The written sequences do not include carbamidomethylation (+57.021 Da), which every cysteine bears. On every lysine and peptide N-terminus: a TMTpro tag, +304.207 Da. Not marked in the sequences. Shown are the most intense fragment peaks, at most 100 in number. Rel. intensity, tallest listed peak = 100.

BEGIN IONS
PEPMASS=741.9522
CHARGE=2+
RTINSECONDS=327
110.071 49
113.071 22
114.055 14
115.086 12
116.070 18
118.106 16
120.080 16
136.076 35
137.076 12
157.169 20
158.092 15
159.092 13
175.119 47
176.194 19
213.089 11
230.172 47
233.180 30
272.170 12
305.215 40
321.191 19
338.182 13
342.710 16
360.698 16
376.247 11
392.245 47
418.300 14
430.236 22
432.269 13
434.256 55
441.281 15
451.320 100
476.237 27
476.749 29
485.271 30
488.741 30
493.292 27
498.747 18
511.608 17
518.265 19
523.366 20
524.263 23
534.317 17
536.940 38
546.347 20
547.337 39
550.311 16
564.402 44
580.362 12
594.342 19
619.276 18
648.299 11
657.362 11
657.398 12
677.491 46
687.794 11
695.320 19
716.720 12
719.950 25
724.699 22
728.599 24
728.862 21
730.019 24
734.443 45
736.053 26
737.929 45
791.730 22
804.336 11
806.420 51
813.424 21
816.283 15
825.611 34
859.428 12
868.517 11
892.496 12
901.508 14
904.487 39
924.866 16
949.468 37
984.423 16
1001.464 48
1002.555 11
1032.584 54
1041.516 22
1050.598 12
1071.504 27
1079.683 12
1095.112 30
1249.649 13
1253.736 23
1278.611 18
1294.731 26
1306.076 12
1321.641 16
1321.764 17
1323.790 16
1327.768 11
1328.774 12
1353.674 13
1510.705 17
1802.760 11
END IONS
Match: STTPDLIK
Confidence: 98%
Modifications: only the fixed ones
Chemical formula: C54[13C]14H117N11[15N]4O20
Calculated mass: 1481.8950 Da
Mass error: -3.5 ppm
Backbone bonds with an ion: 6 of 7
Order taken from the database: P4-D5
Fragment matches: 451.32 y(1) +K | 564.40 y(2) +I | 677.49 y(3) +L | 392.25 b(1) +S | 493.29 b(2) +T | 594.34 b(3) +T | 806.42 b(5) +PD | 1032.58 b(7) +LI | 305.22 intact tag

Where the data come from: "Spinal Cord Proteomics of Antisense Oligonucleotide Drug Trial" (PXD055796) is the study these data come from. Origin (species): Homo sapiens. Proteins were cut into peptides with trypsin. Acquired on Orbitrap Astral with HCD.